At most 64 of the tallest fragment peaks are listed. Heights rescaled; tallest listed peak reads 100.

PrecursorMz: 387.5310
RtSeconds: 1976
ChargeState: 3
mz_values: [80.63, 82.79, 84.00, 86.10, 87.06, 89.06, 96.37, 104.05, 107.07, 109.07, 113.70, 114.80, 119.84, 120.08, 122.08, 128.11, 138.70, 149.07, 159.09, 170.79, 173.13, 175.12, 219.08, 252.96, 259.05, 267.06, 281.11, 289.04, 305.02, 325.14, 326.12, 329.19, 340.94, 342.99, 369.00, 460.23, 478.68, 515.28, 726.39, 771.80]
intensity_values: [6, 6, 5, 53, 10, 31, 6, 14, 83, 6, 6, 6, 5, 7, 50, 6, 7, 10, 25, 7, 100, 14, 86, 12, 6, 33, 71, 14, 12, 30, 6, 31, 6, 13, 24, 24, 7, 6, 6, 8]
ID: RPFNWMGPR
Conf.: likely, 75%
Could also be: n/a
Precursor neutral mass: 1159.571 Da
Ions assigned: 87.06 N immonium, 104.05 M immonium, 120.08 F immonium, 159.09 W immonium, 175.12 y(1), 329.19 y(3), 460.23 y(4), 515.28 b(4)

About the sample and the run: Peptides were produced with trypsin as the protease. Instrument: Q Exactive HF; fragmentation: HCD.